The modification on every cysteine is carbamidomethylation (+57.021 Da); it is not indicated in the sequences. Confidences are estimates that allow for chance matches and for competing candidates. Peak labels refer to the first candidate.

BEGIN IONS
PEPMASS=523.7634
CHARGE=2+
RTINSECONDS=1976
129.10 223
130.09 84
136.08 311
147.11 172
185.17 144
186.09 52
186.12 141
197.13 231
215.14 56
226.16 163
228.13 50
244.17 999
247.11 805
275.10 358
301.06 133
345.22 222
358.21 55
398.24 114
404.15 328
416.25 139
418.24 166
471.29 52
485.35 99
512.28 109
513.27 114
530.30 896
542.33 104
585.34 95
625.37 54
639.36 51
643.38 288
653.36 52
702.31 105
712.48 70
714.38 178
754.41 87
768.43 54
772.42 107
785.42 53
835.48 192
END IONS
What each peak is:
* 129.10 = y1-H2O
* 130.09 = y1-NH3
* 136.08 = imm. Y
* 147.11 = y1
* 186.09 = internal NA
* 226.16 = y2-H2O
* 228.13 = internal IN
* 244.17 = y2
* 247.11 = a2
* 275.10 = b2
* 345.22 = y3
* 398.24 = y4-H2O
* 404.15 = b3
* 416.25 = y4
* 512.28 = y5-H2O
* 513.27 = y5-NH3
* 530.30 = y5
* 625.37 = y6-H2O
* 643.38 = y6
* 702.31 = b6
* 754.41 = y7-H2O
* 772.42 = y7
Possible identities: {"(pyro)-QYEINATPK": 0.99}
Bond coverage: 7 of 8
From protein: Formin-binding protein 4 (FNBP4, Q8N3X1)
Species: Homo sapiens
Residues the ladder does not order: Q1-Y2

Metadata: In terms of species, the sample is from Homo sapiens. Proteins were digested with trypsin. Fragmentation | HCD.